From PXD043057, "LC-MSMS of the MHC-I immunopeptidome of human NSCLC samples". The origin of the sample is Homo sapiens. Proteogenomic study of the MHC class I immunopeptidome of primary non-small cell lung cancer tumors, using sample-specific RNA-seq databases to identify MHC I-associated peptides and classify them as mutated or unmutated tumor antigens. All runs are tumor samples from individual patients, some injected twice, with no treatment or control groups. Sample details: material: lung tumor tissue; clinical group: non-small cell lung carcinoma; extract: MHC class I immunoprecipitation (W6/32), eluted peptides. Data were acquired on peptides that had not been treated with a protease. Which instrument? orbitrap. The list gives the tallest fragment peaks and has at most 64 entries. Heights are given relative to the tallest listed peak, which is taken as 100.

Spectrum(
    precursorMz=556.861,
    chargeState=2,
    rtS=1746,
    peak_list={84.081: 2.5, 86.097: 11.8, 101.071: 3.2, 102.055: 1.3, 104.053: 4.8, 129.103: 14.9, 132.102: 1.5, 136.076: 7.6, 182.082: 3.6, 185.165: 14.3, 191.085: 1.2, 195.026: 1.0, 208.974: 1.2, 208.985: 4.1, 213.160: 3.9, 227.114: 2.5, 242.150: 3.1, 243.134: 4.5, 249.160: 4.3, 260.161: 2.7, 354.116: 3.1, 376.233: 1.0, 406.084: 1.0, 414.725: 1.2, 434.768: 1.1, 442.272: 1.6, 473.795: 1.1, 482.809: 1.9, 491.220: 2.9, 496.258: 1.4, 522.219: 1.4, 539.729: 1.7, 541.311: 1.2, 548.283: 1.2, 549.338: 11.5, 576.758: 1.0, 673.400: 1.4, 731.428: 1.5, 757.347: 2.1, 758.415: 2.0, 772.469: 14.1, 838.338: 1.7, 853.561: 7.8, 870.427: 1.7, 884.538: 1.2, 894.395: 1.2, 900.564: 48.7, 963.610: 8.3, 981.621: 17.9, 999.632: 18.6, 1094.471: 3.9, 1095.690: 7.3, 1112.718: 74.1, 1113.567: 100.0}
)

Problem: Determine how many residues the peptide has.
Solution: It contains 9 residues.

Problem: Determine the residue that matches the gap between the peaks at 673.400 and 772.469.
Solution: Peak-to-peak difference 99.069; matches valine (V), residue mass 99.068.

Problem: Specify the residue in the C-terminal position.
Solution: Leucine or isoleucine [L/I].

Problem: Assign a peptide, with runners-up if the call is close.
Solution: LVKVREKQL (99%)

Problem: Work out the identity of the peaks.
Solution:
- Imm-K-NH3, 84.081
- Imm-L/I, 86.097
- Imm-Q, 101.071
- Imm-E, 102.055
- y1, 132.102
- a2, 185.165
- b2, 213.160
- y2-H2O, 242.150
- y2-NH3, 243.134
- y2, 260.161
- y7-NH3^2+, 442.272
- y5, 673.400
- y6, 772.469
- b7, 853.561
- y7, 900.564
- b8-H2O, 963.610
- b8, 981.621
- y8, 999.632
- parent, 1112.718